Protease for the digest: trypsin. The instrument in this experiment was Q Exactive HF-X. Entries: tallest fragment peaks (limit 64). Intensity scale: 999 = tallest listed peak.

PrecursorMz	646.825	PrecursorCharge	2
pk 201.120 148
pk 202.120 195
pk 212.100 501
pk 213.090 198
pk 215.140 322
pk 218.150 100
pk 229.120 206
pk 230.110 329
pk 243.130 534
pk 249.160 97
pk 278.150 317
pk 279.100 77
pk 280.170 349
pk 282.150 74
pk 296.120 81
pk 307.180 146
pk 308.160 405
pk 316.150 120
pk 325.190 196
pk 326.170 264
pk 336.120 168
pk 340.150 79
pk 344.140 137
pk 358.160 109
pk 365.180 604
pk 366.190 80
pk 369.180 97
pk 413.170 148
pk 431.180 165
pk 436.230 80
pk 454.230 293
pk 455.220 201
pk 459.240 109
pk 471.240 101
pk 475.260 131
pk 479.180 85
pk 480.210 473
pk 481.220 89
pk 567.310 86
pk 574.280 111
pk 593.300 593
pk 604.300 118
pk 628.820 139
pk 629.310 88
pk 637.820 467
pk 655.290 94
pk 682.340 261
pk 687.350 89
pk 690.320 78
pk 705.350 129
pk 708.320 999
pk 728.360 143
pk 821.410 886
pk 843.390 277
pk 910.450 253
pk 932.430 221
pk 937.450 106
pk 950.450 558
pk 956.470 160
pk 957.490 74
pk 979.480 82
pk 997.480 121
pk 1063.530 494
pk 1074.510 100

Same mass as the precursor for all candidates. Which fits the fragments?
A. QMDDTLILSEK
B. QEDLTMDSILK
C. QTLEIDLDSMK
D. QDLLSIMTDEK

Option C: QTLEIDLDSMK.

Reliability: 0.99
Marked peaks:
278.15 y2
365.18 y3
480.21 y4
593.30 y5
708.32 y6
821.41 y7
950.45 y8
1063.53 y9
230.11 b2
690.32 y6-H2O
932.43 y8-H2O
574.28 y10-NH3(2+)
212.10 b2-H2O
213.09 b2-NH3
325.19 b3-H2O
326.17 b3-NH3
454.23 b4-H2O
455.22 b4-NH3
567.31 b5-H2O
682.34 b6-H2O
910.45 b8-H2O
997.48 b9-H2O
202.12 a2
637.82 p-H2O(2+)
215.14 internal-TL
316.15 internal-LDS
340.15 internal-EID-H2O
358.16 internal-EID
471.24 internal-LEID